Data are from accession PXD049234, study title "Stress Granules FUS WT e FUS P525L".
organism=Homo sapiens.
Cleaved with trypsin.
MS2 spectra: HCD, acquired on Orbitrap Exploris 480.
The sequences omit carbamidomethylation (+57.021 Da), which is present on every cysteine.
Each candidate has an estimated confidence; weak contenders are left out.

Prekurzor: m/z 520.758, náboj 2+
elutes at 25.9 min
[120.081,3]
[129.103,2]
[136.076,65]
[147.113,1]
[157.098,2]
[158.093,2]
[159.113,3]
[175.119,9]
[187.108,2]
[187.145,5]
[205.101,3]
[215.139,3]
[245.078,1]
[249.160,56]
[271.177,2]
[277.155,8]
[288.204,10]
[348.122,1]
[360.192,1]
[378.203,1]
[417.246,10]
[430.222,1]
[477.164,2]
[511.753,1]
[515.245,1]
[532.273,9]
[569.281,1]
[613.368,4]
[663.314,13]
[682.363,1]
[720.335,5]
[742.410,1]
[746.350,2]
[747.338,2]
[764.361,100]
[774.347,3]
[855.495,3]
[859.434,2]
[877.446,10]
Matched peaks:
764.361,y6
136.076,imm(Y)
249.160,a2
663.314,y5
288.204,y2
417.246,y3
877.446,y7
532.273,y4
175.119,y1
277.155,b2
187.145,internal IT-CO
215.139,internal IT
747.338,y6-NH3
859.434,y7-H2O
158.093,y1-NH3
477.164,internal TMDE
746.350,y6-H2O
271.177,y2-NH3
378.203,b3
245.078,internal DE
348.122,internal TMD
360.192,b3-H2O
515.245,y4-NH3
430.222,y7-H2O 2+
511.753,precursor-H2O 2+
Call: YITMDELR
Assignment confidence: very high
Other candidates: none
Formula: C45H73N11O15S; Intensity explained: 90%; Bond coverage: 7 of 7; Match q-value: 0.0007; Protein match: Alpha-actinin-1 (ACTN1, P12814); Protein's organism: Homo sapiens; Order taken from the database: none